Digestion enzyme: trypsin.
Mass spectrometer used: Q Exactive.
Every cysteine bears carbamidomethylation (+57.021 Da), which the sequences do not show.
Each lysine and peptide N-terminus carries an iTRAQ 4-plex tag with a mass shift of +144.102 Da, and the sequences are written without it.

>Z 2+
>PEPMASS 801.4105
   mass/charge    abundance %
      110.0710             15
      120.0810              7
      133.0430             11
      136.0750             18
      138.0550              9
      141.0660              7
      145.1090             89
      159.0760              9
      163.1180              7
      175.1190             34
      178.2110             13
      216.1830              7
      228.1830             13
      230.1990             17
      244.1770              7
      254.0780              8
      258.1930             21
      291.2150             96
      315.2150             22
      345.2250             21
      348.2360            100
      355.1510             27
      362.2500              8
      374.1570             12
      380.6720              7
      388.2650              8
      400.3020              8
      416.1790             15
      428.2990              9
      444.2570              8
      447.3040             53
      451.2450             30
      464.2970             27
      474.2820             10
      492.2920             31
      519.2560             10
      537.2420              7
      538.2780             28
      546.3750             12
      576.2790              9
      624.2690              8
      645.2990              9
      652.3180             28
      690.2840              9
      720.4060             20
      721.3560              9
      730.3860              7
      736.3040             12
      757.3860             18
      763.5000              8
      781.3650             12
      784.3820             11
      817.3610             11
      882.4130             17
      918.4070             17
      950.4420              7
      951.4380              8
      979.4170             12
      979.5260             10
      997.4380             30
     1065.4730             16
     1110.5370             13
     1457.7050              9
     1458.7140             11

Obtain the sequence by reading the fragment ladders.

The 2+ precursor at m/z 801.4105 corresponds to a neutral mass of 1600.806 Da.

Start at 19.018 (water plus a proton) and follow the y series from the C-terminus:
y1 291.2150: +272.1972 = K(+144.10)
y2 451.2450: +160.0300 = C(+57.02)
y3 538.2780: +87.0330 = S
y4 652.3180: +114.0400 = N
y5 781.3650: +129.0470 = E
y6 882.4130: +101.0480 = T
y7 997.4380: +115.0250 = D
From the last y ion to the intact peptide (MH+): 604.38 = residues not identified by this step

b ions in order from the N-terminus, measured from a proton (1.007):
b1 258.1930: +257.1857 = L/I with the terminal +144.10
b2 345.2250: +87.0320 = S
b3 492.2920: +147.0670 = F
b5 720.4060: +228.1140 = perhaps D + L/I, or E + V (order unknown)

Joining the ladders at b 492.2920 and y 997.4380: 113.09 = L/I

Result: LSFIDTENSCK, 1600.801 Da (calculated). The steps do not tell L from I, so the letters chosen there are not shown by the ladders.

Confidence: 99%
Identified fragments: y1 = 291.2150; y2 = 451.2450; y3 = 538.2780; y4 = 652.3180; y5 = 781.3650; y6 = 882.4130; y7 = 997.4380; b1 = 258.1930; b2 = 345.2250; b3 = 492.2920; b5 = 720.4060; y7-H2O = 979.4170; b3-H2O = 474.2820; a1 = 230.1990; a3 = 464.2970; imm. F = 120.0810; imm. C(cam) = 133.0430; whole tag = 145.1090